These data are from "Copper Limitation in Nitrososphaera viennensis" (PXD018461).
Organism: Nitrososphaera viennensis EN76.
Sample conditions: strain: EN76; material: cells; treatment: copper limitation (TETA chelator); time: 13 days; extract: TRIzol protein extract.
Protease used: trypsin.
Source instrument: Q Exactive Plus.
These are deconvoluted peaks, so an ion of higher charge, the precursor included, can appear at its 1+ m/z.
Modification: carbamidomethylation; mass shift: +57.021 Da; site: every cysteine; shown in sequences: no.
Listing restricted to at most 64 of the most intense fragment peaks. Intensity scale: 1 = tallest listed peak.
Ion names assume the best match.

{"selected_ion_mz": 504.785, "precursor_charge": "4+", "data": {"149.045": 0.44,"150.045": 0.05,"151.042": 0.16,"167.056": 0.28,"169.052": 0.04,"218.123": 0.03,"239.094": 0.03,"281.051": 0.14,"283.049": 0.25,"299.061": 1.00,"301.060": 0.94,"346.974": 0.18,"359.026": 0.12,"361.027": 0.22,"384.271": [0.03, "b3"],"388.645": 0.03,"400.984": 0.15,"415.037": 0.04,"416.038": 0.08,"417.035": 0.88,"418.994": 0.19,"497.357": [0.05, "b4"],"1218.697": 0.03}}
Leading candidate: RVKLPTTVHCDHLIQAK, 0.60
Precursor neutral mass: 2015.111 Da